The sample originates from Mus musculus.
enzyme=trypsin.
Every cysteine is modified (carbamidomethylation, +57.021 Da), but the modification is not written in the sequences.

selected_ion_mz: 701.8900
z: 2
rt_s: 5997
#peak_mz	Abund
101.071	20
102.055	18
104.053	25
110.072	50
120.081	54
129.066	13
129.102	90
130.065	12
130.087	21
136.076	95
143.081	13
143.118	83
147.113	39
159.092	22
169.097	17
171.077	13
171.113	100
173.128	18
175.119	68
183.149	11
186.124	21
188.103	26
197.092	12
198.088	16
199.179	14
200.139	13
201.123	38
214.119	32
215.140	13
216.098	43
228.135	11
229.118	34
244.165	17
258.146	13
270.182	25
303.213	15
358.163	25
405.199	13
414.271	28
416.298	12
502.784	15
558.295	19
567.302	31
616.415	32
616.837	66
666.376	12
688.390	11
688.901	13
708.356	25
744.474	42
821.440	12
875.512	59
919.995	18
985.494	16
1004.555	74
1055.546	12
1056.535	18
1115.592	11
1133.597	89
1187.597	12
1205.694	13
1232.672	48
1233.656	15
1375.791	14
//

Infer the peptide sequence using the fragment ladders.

From precursor m/z 701.8900 and charge 2+, the neutral mass comes to 1401.765 Da.

From the C-terminus, the y series, with water plus one proton (19.018) as its origin:
y1 175.119: +156.101 = R
y2 303.213: +128.094 = K
y3 416.298: +113.085 = L/I
y5 616.415: +200.117 = possibly L/I + S, or T + V
y6 744.474: +128.059 = Q
y7 875.512: +131.038 = M
y8 1004.555: +129.043 = E
y9 1133.597: +129.042 = E
y10 1232.672: +99.075 = V
Subtract the last y ion from the whole peptide (MH+): 170.10 = possibly A + V, or G + L/I

Reading the b ions from the N-terminus, with a proton (1.007) as the start:
b2 171.113: +170.106 = possibly A + V, or G + L/I
b3 270.182: +99.069 = V

That gives {170.106}VEEMQ{200.117}LKR; these steps do not settle the rest. I and L are not distinguished.

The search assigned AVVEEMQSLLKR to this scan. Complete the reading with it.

AV accounts for the 170.106 gap (calc. 170.106).
SL accounts for the 200.117 gap (calc. 200.116).
Calculated mass 1401.765 Da; observed 1401.765 Da.

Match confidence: 0.99
Fragment matches:
imm Q: 101.071
imm E: 102.055
imm M: 104.053
a2: 143.118
b2: 171.113
int SL-CO: 173.128
y1: 175.119
int QS-CO: 188.103
int QS-H2O: 198.088
int SL: 201.123
int QS: 216.098
int VE: 229.118
b3: 270.182
y2: 303.213
int VEE: 358.163
y3: 416.298
y8 2+: 502.784
y9-H2O 2+: 558.295
y9 2+: 567.302
y5: 616.415
y10 2+: 616.837
y11 2+: 666.376
y6: 744.474
y7: 875.512
y8: 1004.555
y9-H2O: 1115.592
y9: 1133.597
y10: 1232.672